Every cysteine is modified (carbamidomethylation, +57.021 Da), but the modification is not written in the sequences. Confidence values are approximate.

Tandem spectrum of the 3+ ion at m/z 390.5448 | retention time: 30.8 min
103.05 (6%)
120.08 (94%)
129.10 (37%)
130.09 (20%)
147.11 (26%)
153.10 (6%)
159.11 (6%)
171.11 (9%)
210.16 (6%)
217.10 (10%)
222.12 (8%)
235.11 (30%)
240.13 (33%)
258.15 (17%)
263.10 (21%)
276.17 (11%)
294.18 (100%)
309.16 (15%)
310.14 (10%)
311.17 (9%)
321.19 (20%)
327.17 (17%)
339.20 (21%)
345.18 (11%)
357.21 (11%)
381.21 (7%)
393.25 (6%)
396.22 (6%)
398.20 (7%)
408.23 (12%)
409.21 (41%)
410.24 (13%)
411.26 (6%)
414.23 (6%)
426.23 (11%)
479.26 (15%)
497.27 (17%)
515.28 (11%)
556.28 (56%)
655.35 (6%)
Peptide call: EKVASVFDFK 99%
Modifications: none; Molecular formula: C55H84N12O16; Theoretical neutral mass: 1168.6128 Da; Precursor mass error: -0.2 ppm; From protein: Ectonucleoside triphosphate diphosphohydrolase 3 (ENTPD3, G1SZ11); Neutral mass: 1168.613 Da; Residues whose order the peaks leave open: E1-K2, A4-S5
Matched peaks: 147.11 (y1) | 294.18 (y2) | 409.21 (y3) | 556.28 (y4) | 655.35 (y5) | 258.15 (b2) | 357.21 (b3) | 515.28 (b5) | 381.21 (b7(2+)) | 129.10 (y1-H2O) | 130.09 (y1-NH3) | 276.17 (y2-H2O) | 240.13 (b2-H2O) | 339.20 (b3-H2O) | 410.24 (b4-H2O) | 497.27 (b5-H2O) | 171.11 (internal-VA) | 235.11 (internal-FD-CO) | 263.10 (internal-FD) | 120.08 (imm F)

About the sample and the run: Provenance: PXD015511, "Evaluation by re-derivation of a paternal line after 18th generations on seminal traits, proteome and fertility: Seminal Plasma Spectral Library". The sample was prepared from Oryctolagus cuniculus. The sample: strain: paternal line R; material: seminal plasma; extract: 1D SDS-PAGE gel slices, in-gel trypsin digest. Proteins were cut into peptides with trypsin. The spectra were recorded on TripleTOF 5600.